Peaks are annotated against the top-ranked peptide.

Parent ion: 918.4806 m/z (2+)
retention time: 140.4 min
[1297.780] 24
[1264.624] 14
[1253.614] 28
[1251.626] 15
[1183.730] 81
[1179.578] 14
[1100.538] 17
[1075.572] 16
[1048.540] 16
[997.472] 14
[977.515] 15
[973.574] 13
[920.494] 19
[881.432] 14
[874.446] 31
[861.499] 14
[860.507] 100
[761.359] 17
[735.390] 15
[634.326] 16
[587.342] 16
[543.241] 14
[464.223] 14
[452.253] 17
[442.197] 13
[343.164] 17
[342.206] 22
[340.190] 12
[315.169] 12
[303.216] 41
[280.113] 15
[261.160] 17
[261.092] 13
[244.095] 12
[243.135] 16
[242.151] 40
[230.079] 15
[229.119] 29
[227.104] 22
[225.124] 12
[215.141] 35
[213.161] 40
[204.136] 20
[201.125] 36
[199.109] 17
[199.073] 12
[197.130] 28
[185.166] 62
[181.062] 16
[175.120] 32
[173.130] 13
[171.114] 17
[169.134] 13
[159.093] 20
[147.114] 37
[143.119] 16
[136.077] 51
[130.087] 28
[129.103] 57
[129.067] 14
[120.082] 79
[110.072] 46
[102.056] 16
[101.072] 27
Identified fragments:
175.12,y1
881.43,y7
1253.61,y11
213.16,b2
342.21,b3
1179.58,y10-NH3
185.17,a2
101.07,Imm-Q
102.06,Imm-E
136.08,Imm-Y
Potential peptides: {"LVELQGTVDDLYDSLR": "90%"}
Modifications: none | Theoretical neutral mass: 1834.9313 Da | Mass error: +8.4 ppm | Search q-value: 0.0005 | Organism: Candida albicans

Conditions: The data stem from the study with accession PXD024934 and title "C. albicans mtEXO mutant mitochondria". Species sampled: Candida albicans. Conditions of this sample: material: isolated mitochondria; extract: FASP trypsin digest. enzyme=trypsin. The fragmentation method was HCD, and the measurements were made on LTQ Orbitrap Elite.